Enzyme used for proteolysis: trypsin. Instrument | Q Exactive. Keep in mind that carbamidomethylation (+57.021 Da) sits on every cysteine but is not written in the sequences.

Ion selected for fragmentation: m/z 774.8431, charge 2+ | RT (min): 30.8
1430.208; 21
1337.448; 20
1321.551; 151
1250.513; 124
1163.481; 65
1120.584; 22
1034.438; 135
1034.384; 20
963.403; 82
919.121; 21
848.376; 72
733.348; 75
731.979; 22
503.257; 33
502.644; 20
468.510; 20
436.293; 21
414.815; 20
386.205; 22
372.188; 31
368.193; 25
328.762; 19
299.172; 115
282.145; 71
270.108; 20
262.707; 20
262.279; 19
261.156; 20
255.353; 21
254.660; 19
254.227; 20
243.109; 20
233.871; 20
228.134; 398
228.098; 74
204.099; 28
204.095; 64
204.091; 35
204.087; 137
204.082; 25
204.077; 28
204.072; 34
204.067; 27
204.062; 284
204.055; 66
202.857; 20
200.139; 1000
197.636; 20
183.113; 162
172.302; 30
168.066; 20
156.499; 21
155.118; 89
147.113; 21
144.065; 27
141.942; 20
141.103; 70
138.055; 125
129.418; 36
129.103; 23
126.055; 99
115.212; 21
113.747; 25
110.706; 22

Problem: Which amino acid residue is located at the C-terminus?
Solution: Lysine (K).

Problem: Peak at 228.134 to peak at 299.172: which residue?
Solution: The spacing of 71.038 matches alanine (A), whose residue mass is 71.037.

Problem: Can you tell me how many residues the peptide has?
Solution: 14 amino acid residues.

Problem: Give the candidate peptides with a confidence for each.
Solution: NIASQ[Deamidated]ADDTENQNK, probability 99%

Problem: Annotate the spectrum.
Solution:
147.11  y_1
261.16  y_2
503.26  y_4
733.35  y_6
848.38  y_7
963.40  y_8
1034.44  y_9
1163.48  y_10
1250.51  y_11
1321.55  y_12
228.13  b_2
299.17  b_3
386.21  b_4
129.10  y_1-H2O
372.19  y_3-NH3
282.15  b_3-NH3
368.19  b_4-H2O
200.14  a_2
243.11  internal NQ